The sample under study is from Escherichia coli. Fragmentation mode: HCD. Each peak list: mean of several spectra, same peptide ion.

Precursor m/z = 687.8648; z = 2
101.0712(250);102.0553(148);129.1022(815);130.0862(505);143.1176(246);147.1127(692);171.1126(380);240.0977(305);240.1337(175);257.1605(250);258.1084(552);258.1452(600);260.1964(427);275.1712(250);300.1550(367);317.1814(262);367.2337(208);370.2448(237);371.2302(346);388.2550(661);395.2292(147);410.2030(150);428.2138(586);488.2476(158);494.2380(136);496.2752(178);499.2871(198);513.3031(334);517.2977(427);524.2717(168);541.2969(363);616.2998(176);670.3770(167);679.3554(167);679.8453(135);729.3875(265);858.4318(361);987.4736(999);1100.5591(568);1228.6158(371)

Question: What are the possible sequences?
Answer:
1. TRTQ(+0.98)QIEELQK, 85%
2. TRTQQ(+0.98)IEELQK, 10%

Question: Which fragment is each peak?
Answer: 147.1127 = y(1) +K, 275.1712 = y(2) +Q, 388.2550 = y(3) +L, 517.2977 = y(4) +E, 488.2476 = b(4), 616.2998 = b(5) +Q, 729.3875 = b(6) +I, 858.4318 = b(7) +E, 987.4736 = b(8) +E, 494.2380 = b(8)^2, 1100.5591 = b(9) +L, 1228.6158 = b(10) +Q, 129.1022 = y(1)-H2O, 130.0862 = y(1)-NH3, 257.1605 = y(2)-H2O, 258.1452 = y(2)-NH3, 370.2448 = y(3)-H2O, 371.2302 = y(3)-NH3, 499.2871 = y(4)-H2O, 679.3554 = precursor-NH3^2, 258.1084 = int(Q(+0.98)Q), 101.0712 = imm Q, 102.0553 = imm E, 679.8453 = precursor-NH3^2 M+1

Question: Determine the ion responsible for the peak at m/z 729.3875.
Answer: The signal at m/z 729.3875 is annotated b(6): the first 6 residues (TRTQQI), charge 1+.